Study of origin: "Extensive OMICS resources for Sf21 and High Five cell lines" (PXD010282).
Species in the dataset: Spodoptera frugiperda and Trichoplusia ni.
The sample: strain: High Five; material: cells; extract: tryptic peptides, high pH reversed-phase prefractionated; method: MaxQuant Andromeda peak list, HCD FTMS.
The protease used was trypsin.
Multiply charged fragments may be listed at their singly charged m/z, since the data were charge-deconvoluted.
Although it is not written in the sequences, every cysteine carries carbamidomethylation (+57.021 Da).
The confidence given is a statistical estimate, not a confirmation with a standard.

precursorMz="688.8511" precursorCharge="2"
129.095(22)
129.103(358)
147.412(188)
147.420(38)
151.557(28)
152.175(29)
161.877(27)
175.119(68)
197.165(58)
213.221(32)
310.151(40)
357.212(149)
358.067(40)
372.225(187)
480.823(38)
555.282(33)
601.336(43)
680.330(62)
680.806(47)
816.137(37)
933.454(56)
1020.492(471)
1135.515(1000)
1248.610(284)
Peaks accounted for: 175.12 [y1], 601.34 [y5], 933.45 [y8], 1020.49 [y9], 1135.52 [y10], 1248.61 [y11], 357.21 [b3], 680.33 [p-NH3^2]
Proposed peptides:
#1 KIN[Deamidated]SSNMLNQAR 99%
PTMs: deamidation on N3
Molecular formula: C55H97N19O20S
Precursor error: -0.1 ppm
Intensity explained: 64%
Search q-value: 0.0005
Precursor neutral mass: 1375.688 Da